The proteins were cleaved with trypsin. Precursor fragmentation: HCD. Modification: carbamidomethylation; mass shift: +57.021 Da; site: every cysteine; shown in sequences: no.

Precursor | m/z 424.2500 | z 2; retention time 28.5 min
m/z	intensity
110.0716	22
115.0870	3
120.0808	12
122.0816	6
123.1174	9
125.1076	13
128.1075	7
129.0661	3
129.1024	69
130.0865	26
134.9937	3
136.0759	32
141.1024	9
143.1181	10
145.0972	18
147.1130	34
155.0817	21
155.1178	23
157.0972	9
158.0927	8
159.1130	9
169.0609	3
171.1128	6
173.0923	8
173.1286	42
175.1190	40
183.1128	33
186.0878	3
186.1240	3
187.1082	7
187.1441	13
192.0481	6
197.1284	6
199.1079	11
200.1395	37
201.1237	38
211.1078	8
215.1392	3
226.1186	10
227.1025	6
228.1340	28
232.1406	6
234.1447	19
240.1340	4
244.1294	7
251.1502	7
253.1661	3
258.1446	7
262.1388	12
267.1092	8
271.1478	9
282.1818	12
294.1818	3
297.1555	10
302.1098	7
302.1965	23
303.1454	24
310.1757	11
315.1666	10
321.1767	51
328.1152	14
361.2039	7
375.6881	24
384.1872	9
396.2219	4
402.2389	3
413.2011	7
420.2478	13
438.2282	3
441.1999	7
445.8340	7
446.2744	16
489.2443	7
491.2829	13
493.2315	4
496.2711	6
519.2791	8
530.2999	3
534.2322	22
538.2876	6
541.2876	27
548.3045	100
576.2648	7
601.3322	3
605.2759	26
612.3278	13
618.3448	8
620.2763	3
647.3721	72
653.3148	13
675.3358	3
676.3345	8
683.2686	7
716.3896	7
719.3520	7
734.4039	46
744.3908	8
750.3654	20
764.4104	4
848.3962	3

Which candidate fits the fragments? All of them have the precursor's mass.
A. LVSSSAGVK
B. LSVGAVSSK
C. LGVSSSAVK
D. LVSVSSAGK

B: LSVGAVSSK. Count of matched b and y ions: 3 for A, 9 for B, 4 for C and 3 for D.

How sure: 90%
Ions assigned:
548.3045	y6
647.3721	y7
129.1024	y1-H2O
321.1767	y3
734.4039	y8
173.1286	a2
201.1237	b2
147.1130	y1
183.1128	b2-H2O
228.1340	VGA internal
130.0865	y1-NH3
234.1447	y2
420.2478	y4
491.2829	y5
282.1818	b3-H2O
226.1186	SVG-H2O internal
315.1666	SVGA internal
244.1294	SVG internal
716.3896	y8-H2O
258.1446	AVS internal
240.1340	AVS-H2O internal
402.2389	y4-H2O